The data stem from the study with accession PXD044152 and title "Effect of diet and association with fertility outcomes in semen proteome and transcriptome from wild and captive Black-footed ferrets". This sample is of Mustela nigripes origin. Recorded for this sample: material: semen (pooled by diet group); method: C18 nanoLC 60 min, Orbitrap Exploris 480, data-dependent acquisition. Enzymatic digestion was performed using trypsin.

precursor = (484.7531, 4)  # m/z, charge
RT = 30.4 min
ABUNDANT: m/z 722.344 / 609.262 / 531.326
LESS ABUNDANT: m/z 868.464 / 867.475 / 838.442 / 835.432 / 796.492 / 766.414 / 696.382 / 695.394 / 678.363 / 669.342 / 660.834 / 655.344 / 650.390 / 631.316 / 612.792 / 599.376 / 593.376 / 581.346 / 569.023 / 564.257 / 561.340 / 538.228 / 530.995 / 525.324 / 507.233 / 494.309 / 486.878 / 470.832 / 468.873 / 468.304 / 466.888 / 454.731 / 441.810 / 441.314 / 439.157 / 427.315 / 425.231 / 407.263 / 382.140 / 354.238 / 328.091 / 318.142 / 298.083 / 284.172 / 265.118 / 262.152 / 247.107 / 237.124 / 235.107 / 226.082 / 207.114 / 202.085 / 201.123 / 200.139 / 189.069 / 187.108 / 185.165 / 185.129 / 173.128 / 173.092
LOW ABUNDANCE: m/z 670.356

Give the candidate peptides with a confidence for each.
DEHGVALLAYTANSPLHK
Posterior probability: 99%

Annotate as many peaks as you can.
y2 (284.172); b3 (382.140); y8-H2O^2+ (425.231); b4 (439.157); y4 (494.309); b5 (538.228); y5 (581.346); b6 (609.262); y6-NH3 (678.363); y6 (695.394); b7 (722.344); y7 (766.414); b8 (835.432); y8 (867.475)

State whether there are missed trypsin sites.
None.

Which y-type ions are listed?
y2, y4, y5, y6, y7 and y8.

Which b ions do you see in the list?
b3, b4, b5, b6, b7 and b8.